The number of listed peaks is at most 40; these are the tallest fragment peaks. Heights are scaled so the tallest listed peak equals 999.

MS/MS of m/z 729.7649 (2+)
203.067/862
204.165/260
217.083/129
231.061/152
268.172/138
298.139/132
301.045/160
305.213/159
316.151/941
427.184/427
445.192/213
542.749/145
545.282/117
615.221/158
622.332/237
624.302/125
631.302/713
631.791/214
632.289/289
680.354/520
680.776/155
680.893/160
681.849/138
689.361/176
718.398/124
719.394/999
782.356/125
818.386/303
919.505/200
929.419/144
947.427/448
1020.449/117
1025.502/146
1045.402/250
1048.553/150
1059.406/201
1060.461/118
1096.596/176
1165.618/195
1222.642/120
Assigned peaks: 316.151 [y3-H3PO4] | 203.067 [y2-H3PO4] | 947.427 [b9-H3PO4] | 818.386 [b8-H3PO4] | 204.165 [b2] | 1045.402 [b9] | 445.192 [y4-H3PO4] | 301.045 [y2] | 615.221 [b5] | 680.776 [parent-H3PO4^2]
Proposed sequence: AK(+4.03)S(+79.97)EDSDVELS(+79.97)D
ID confidence: toss-up, 40%
Also possible: AK(+4.03)SEDS(+79.97)DVELS(+79.97)D (toss-up, 40%)

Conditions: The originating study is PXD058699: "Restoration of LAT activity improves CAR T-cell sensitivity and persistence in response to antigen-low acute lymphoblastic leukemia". Biological source: Homo sapiens. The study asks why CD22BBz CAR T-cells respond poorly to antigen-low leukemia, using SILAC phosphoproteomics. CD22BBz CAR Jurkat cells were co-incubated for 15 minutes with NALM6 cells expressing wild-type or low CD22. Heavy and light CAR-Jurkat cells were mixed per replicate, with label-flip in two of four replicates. Sample conditions: strain: Jurkat (CD22BBz CAR clone) co-incubated with NALM6; material: cells; time: 15 min co-incubation; extract: phosphopeptides (TiO2 and Fe-NTA enrichment); fraction: high pH fraction 6. enzyme=trypsin. The measurements used Q Exactive HF-X as the mass spectrometer and HCD for fragmentation.